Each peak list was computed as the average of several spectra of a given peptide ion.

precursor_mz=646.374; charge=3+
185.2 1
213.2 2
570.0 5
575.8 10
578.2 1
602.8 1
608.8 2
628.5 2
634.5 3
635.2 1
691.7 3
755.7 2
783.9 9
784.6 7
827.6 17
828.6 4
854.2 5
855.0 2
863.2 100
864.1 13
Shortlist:
#1 LVASGQNLSGVEKPIPVTK, 90%
Share of listed intensity explained: 80%
Cleavages seen: 6 of 18
Taxon: Schizosaccharomyces pombe
Peak assignments:
  213.2 b2
  575.8 y17+++
  634.5 y12++
  691.7 y13++
  755.7 y14++
  783.9 y15++
  827.6 y16++
  854.2 y17-H2O++
  863.2 y17++

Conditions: Sample source (organism): Schizosaccharomyces pombe. For these spectra the fragmentation method was CID. Fragments were measured at unit resolution, so match them within 0.5 m/z.